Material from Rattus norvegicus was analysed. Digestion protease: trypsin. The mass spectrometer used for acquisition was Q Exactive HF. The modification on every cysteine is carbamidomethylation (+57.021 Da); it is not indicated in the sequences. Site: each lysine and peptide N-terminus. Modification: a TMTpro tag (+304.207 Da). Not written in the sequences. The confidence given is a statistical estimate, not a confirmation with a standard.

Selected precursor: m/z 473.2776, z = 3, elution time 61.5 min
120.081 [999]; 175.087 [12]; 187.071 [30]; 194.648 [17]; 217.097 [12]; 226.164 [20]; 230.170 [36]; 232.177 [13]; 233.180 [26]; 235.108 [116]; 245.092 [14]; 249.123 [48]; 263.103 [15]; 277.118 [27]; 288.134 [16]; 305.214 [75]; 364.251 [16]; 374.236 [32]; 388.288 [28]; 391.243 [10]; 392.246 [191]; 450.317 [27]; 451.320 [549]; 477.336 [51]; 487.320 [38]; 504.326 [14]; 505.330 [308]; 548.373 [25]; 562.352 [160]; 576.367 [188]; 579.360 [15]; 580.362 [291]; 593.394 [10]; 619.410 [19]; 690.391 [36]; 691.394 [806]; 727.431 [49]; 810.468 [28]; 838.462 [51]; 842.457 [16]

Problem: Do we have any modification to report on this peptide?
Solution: No modifications to list.

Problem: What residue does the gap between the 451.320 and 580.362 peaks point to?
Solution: The separation is 129.042, consistent with glutamate (E) at residue mass 129.043.

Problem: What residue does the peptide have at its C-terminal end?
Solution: K, lysine.

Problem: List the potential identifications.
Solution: SLADFEK
Reliability: 99%

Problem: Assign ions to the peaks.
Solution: 451.32 y1+ | 226.16 y1++ | 580.36 y2+ | 727.43 y3+ | 842.46 y4+ | 392.25 b1+ | 505.33 b2+ | 576.37 b3+ | 691.39 b4+ | 838.46 b5+ | 562.35 y2-H2O+ | 487.32 b2-H2O+ | 364.25 a1+ | 477.34 a2+ | 548.37 a3+ | 810.47 a5+ | 187.07 int. AD | 235.11 int. DF-CO | 249.12 int. FE-CO | 263.10 int. DF | 277.12 int. FE | 120.08 Imm-F | 305.21 cleaved tag

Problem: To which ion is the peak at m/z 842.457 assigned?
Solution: The peak at m/z 842.457 is assigned to y4+, which represents the last 4 residues (DFEK), charge 1+.

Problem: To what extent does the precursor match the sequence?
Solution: The error is 0.0 ppm relative to the theoretical m/z of 473.2776.

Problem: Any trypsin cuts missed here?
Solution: No, none.